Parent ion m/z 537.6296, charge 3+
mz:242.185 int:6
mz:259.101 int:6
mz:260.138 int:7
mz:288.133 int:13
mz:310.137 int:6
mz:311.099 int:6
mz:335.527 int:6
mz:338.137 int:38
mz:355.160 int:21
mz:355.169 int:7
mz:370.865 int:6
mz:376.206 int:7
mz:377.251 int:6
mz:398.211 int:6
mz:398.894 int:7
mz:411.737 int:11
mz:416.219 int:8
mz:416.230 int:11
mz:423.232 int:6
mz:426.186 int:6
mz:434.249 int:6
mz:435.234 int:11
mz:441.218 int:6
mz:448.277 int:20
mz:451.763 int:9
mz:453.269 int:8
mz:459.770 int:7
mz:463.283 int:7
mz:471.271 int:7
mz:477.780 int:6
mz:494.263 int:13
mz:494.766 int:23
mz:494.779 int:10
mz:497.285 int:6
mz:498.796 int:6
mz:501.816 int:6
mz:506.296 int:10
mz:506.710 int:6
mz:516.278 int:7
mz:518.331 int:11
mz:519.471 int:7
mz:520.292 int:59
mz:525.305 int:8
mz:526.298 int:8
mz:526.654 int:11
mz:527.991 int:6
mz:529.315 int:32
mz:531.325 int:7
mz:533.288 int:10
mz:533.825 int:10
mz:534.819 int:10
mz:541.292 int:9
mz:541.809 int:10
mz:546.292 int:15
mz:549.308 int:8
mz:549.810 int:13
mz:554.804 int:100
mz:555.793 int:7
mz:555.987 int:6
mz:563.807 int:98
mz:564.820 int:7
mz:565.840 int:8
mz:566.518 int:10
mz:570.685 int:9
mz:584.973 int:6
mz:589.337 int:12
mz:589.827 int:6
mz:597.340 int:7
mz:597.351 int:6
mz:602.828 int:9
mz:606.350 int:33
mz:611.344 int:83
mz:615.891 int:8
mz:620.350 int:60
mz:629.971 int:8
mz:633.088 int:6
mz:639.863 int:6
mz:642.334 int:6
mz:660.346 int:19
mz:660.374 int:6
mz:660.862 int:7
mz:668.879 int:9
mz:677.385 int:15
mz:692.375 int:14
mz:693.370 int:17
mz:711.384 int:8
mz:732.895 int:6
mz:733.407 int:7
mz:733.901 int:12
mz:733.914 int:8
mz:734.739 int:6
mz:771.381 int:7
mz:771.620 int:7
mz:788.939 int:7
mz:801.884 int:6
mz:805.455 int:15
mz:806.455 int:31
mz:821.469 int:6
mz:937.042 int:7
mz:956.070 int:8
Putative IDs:
  WTKIYLPHSLPQQ: high
PTMs: none | Chemical formula: C77H115N19O19 | Matched intensity: 44% | Bonds covered: 10 of 12 | Protein match: ATP synthase F(0) complex subunit 8 (Mtatp8, P03930) | Residues: 55-67 | Protein's organism: Mus musculus | Observed mass: 1609.867 Da | Order taken from the database: W1-T2
Fragment annotation: 554.804: b9-18(2+), 563.807: b9(2+), 611.344: b10-18(2+), 620.350: b10(2+), 520.292: b8(2+), 529.315: b4, 355.160: y3-17, 660.346: internal PHSLPQ, 805.455: b6, 692.375: b5, 288.133: b2, 518.331: internal KIYL, 435.234: internal LPHS, 416.230: b3, 506.296: internal TKIY, 668.879: b11(2+), 451.763: b7(2+), 260.138: a2, 242.185: internal KI

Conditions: Sample species: Mus musculus. Sample details: material: kidney; extract: endogenous peptide extract. Undigested sample; no protease applied. Instrument of acquisition: timsTOF HT.